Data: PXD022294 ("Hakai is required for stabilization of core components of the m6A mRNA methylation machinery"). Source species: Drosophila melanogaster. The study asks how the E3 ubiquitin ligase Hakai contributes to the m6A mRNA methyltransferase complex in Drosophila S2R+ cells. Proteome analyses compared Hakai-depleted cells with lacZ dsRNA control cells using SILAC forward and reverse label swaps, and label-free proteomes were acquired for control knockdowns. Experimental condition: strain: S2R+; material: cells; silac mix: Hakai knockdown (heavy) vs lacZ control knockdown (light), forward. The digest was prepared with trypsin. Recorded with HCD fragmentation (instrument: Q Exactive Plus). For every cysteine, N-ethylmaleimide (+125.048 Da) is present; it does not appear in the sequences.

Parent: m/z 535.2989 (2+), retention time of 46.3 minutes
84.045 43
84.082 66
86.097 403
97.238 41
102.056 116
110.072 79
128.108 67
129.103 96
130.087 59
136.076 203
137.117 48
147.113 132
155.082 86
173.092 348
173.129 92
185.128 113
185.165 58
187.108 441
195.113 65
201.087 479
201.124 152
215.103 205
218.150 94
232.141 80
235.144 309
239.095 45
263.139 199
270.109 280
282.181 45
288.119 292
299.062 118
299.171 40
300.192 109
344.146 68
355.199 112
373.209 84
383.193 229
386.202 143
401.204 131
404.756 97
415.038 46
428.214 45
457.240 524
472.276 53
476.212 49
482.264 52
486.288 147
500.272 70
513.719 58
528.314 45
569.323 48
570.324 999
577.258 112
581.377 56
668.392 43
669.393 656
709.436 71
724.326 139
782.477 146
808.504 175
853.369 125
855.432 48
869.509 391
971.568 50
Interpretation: AESLVIASNR[Label:13C(6)15N(4)]
Match confidence: high
Modifications: a heavy SILAC label on R10
Calculated mass: 1068.5803 Da
Share of listed intensity explained: 60%
Bonds covered: 8 of 9
Organism: Drosophila melanogaster
Order not fixed by the main ion series: A1-E2
Fragment annotation: 84.045 (imm(E-H2O)), 86.097 (imm(L/I)), 102.056 (imm(E)), 173.092 (a2), 173.129 (int SL-CO), 185.128 (y1), 201.087 (b2), 201.124 (int SL), 270.109 (b3-H2O), 282.181 (int SLV-H2O), 288.119 (b3), 299.171 (y2), 300.192 (int SLV), 373.209 (a4), 383.193 (b4-H2O), 386.202 (y3), 401.204 (b4), 457.240 (y4), 472.276 (a5), 482.264 (b5-H2O), 500.272 (b5), 570.324 (y5), 669.393 (y6), 782.477 (y7), 869.509 (y8)